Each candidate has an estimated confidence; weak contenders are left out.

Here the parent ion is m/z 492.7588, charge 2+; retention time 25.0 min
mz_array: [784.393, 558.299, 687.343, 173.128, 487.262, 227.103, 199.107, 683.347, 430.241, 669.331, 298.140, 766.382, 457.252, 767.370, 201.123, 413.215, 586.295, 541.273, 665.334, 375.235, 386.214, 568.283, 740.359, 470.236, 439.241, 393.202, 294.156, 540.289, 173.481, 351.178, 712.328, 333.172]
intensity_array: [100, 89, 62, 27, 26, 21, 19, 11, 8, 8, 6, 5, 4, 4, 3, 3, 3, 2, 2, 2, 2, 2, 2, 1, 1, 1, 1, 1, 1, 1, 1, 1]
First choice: SLPEAGPGRT
Estimated probability: 0.99
PTMs: none | Formula: C41H69N13O15 | Theoretical neutral mass: 983.5036 Da | Precursor error: -0.6 ppm | Explained intensity: 92% | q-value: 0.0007 | Source protein: Pro-adrenomedullin (ADM, P35318) | Species: Homo sapiens | Residues the ladder does not order: S1-L2, P7-T10
Peak identities: 173.128: a2 | 199.107: internal PE-CO | 201.123: b2 | 227.103: internal PE | 298.140: internal PEA | 413.215: y4-NH3 | 430.241: y4 | 470.236: y5-NH3 | 487.262: y5 | 540.289: y6-H2O | 541.273: y6-NH3 | 558.299: y6 | 669.331: y7-H2O | 687.343: y7 | 766.382: y8-H2O | 767.370: y8-NH3 | 784.393: y8

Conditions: The sample was taken from Homo sapiens. Recorded for this sample: run type: fraction series; strain: SK-N-MC expressing HLA-A*02:01; material: cells; health: Ewing sarcoma; treatment: untreated; extract: HLA class I peptides (bb7.2 immunoprecipitation); fraction: 9. Enzyme: none (no digestion step). Analysis was carried out on Orbitrap Fusion.